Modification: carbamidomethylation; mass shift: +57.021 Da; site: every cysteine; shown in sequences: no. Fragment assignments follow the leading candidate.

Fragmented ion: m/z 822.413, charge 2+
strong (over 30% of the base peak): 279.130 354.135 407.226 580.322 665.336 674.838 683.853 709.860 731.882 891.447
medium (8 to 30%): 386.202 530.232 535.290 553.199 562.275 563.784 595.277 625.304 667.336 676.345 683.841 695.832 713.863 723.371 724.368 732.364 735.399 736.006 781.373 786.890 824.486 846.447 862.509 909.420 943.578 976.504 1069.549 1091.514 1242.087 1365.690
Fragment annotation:
279.130 y2
407.226 y3
535.290 y4
735.399 y6
786.890 y13++
530.232 b5
909.420 b8
1365.690 b12
731.882 b13++
846.447 y7-H2O
625.304 b6-H2O
1091.514 b10-H2O
674.838 b12-NH3++
723.371 b13-NH3++
Peptide call: AFHSSLHESIQKPY
Confidence in the match: very strong
Modifications: none; Elemental formula: C75H110N20O22; Calculated monoisotopic mass: 1642.8104 Da; Organism: Homo sapiens; Precursor neutral mass: 1642.811 Da; Cleavage: one end was not made by the enzyme; Residues whose order the peaks leave open: F2-S5, L6-E8, S9-I10

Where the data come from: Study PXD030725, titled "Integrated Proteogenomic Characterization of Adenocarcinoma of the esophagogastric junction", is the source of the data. Origin (species): Homo sapiens. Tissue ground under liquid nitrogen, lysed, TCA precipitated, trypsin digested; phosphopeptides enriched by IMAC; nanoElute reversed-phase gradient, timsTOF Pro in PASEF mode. The sample: material: esophagogastric junction tissue. Digestion: trypsin.